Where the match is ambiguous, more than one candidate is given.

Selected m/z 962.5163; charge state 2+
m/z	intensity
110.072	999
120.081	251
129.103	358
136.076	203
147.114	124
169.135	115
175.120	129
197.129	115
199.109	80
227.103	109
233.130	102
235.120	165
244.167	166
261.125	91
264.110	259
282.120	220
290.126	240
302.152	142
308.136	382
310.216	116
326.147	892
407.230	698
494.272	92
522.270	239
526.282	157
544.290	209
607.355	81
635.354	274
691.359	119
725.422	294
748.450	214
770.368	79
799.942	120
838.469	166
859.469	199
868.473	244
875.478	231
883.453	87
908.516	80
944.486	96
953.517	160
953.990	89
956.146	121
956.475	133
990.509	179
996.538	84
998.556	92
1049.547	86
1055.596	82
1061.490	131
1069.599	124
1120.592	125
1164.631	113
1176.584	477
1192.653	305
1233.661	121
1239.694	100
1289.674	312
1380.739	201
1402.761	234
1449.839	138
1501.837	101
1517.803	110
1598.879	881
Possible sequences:
- STHPVLIWDALFHPYK (prob. 0.99)
Matched intensity: 71%
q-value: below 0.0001
Neutral mass: 1923.018 Da
Ion assignments: 147.114 -> y1, 407.230 -> y3, 544.290 -> y4, 691.359 -> y5, 875.478 -> y7, 990.509 -> y8, 1176.584 -> y9, 1289.674 -> y10, 1402.761 -> y11, 1501.837 -> y12, 1598.879 -> y13, 799.942 -> y13 2+, 868.473 -> y14 2+, 326.147 -> b3, 522.270 -> b5, 635.354 -> b6, 1049.547 -> b9, 1120.592 -> b10, 1233.661 -> b11, 1380.739 -> b12, 1517.803 -> b13, 129.103 -> y1-H2O, 526.282 -> y4-H2O, 859.469 -> y14-H2O 2+, 308.136 -> b3-H2O, 494.272 -> a5, 607.355 -> a6, 953.517 -> p-H2O 2+, 169.135 -> PV-CO internal, 197.129 -> PV internal, 233.130 -> PY-CO internal, 235.120 -> HP internal, 261.125 -> PY internal, 310.216 -> PVL internal, 110.072 -> imm(H), 120.081 -> imm(F), 136.076 -> imm(Y)

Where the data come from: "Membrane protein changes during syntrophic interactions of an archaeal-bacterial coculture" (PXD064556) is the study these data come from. The study's record names Nitratidesulfovibrio vulgaris str. Hildenborough and Methanococcus maripaludis S2. The sample: material: whole cells; medium: CCMA medium, anaerobic, 37 °C; time: stationary phase. The peptides come from proteins digested with trypsin. Spectra were acquired by HCD fragmentation; the instrument was Orbitrap Exploris 480.